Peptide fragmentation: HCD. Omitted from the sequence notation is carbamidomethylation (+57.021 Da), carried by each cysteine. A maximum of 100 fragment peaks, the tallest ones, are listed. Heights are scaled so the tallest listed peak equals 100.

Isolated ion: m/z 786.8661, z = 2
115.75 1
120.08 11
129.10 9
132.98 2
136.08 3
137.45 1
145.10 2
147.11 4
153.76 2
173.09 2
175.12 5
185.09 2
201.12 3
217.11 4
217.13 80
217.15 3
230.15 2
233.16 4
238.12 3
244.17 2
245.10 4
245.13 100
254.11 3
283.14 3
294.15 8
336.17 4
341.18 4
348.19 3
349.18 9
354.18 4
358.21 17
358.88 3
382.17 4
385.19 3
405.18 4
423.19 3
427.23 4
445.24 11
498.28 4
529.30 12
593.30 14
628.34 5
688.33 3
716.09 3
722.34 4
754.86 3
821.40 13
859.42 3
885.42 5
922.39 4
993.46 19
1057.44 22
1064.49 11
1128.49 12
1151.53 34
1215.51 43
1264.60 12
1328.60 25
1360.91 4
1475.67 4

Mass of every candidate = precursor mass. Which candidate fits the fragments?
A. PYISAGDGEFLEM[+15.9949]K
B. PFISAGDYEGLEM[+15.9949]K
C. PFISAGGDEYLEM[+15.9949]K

Answer: B
The number of matched b and y ions is 4 for A, 14 for B and 11 for C.

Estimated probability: 99%
Fragment matches: b(2) = 245.13 | a(2) = 217.13 | y(11) = 1215.51 | y(11)-CH4SO = 1151.53 | y(12) = 1328.60 | y(9) = 1057.44 | y(9)-CH4SO = 993.46 | b(3) = 358.21 | y(5) = 593.30 | y(7)-CH4SO = 821.40 | y(10) = 1128.49 | y(5)-CH4SO = 529.30 | y(12)-CH4SO = 1264.60 | y(10)-CH4SO = 1064.49 | b(4) = 445.24 | imm(F) = 120.08 | y(1)-H2O = 129.10 | y(2) = 294.15 | y(3)-H2O = 405.18 | b(5)-H2O = 498.28 | y(6) = 722.34 | y(13) = 1475.67 | b(4)-H2O = 427.23 | y(1) = 147.11 | imm(Y) = 136.08 | int(IS) = 201.12 | b(7) = 688.33 | int(FIS) = 348.19 | prec-CH4SO(2+) = 754.86 | y(3) = 423.19 | y(2)-CH4SO = 230.15